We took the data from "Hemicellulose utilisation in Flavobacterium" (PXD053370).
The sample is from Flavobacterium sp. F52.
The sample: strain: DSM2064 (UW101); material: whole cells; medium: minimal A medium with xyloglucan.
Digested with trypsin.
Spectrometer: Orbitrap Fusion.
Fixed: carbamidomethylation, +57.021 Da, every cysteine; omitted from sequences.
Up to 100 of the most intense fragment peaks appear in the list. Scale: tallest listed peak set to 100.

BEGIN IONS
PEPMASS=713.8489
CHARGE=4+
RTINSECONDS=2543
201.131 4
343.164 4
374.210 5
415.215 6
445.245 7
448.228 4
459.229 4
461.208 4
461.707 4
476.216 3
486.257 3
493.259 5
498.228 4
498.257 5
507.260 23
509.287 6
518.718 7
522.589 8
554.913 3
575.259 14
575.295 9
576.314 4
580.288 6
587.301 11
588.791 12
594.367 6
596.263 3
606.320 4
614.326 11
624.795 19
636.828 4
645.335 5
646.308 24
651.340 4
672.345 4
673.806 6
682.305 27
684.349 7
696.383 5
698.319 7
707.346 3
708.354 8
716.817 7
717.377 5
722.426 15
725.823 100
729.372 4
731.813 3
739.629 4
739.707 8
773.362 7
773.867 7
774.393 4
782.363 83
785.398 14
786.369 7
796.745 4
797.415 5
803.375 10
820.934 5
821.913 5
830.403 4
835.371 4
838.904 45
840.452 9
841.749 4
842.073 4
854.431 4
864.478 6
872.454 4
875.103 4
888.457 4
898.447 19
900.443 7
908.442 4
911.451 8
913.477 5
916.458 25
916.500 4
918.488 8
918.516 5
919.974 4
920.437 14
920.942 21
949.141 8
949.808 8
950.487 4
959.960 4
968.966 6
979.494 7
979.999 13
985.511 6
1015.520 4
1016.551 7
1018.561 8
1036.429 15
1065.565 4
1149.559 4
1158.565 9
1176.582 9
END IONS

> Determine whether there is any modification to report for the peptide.
None to report.

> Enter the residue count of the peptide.
The peptide is 24 residues long.

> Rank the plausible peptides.
ETVTKEDLPYIISDVLDSHTYEER
P(correct): 0.99

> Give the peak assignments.
415.22 = ISDV internal, 461.21 = y7^2, 461.71 = y7^2 13C, 486.26 = KEDL internal, 498.26 = b9-H2O^2, 507.26 = b9^2, 518.72 = y8^2, 575.26 = y9^2, 588.79 = b10^2, 596.26 = y4, 624.80 = y10^2, 636.83 = b11-NH3^2, 645.34 = b11^2, 646.31 = y16^3, 682.31 = y11^2, 716.82 = y12-H2O^2, 725.82 = y12^2, 773.36 = y13-H2O^2, 773.87 = y13-H2O^2 13C, 782.36 = y13^2, 803.38 = b7, 830.40 = y14-NH3^2, 838.90 = y14^2, 841.75 = y21^3, 888.46 = a8, 898.45 = b8-H2O, 908.44 = y23^3, 916.46 = b8, 920.44 = y15^2, 920.94 = y15^2 13C, 959.96 = y16-H2O^2, 968.97 = y16^2, 1036.43 = y8, 1158.57 = b10-H2O, 1176.58 = b10

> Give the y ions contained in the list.
y4, y7, y8, y9, y10, y11, y12, y13, y14, y15, y16, y21 and y23.

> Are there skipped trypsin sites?
1 missed, following K5.

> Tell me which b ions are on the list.
b7, b8, b9, b10 and b11.

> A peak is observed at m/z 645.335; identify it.
That peak, m/z 645.335, is b11^2: the first 11 residues (ETVTKEDLPYI), charge 2+.